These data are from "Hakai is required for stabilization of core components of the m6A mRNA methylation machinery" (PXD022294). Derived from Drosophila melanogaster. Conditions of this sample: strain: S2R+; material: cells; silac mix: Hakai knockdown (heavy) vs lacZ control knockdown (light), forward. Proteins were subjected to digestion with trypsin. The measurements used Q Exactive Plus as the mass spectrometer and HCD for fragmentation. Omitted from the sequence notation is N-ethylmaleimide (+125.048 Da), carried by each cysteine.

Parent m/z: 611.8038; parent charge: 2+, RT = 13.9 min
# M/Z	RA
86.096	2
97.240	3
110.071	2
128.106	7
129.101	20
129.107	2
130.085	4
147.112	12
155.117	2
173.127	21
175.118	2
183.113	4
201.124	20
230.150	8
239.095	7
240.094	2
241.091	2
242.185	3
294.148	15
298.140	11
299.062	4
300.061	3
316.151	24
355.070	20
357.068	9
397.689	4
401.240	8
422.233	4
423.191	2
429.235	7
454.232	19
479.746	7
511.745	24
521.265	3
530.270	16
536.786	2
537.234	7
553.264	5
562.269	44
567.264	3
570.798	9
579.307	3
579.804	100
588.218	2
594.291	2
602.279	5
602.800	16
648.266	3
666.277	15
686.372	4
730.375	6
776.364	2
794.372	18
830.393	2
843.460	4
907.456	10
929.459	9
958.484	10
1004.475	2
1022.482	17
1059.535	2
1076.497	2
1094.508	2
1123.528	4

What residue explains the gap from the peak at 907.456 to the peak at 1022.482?
The difference is 115.026, which corresponds to aspartate (D), residue mass 115.027.

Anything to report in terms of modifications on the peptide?
Yes, the peptide bears oxidation on M9.

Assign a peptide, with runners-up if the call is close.
1. VTDLKENEM(+15.99)K, 99%

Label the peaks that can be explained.
parent-CH4SO++ = 579.804, y9++ = 562.269, y8++ = 511.745, b3 = 316.151, a2 = 173.127, b2 = 201.124, y1-H2O = 129.101, y7++ = 454.232, y6 = 794.372, y8 = 1022.482, parent-H2O++ = 602.800, y9-CH4SO++ = 530.270, y2 = 294.148, y5 = 666.277, y1 = 147.112, b3-H2O = 298.140, y7 = 907.456, y8-CH4SO = 958.484, b8 = 929.459, a4 = 401.240, y2-CH4SO = 230.150, y8-CH4SO++ = 479.746, b4 = 429.235, y4 = 537.234, y6-CH4SO = 730.375, y5-CH4SO = 602.279, y9-H2O++ = 553.264, y9 = 1123.528, y7-CH4SO++ = 422.233, b2-H2O = 183.113, b6 = 686.372, y1-NH3 = 130.085, y6++ = 397.689, y7-CH4SO = 843.460, y5-H2O = 648.266, int LK = 242.185, b9 = 1076.497, imm. L/I = 86.096, y6-H2O = 776.364, y8-H2O = 1004.475, y3 = 423.191, y9-CH4SO = 1059.535

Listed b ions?
b2, b3, b4, b6, b8 and b9.

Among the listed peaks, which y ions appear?
y1, y2, y3, y4, y5, y6, y7, y8 and y9.

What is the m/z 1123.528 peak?
m/z 1123.528 = y9; the last 9 residues (TDLKENEMK), charge 1+.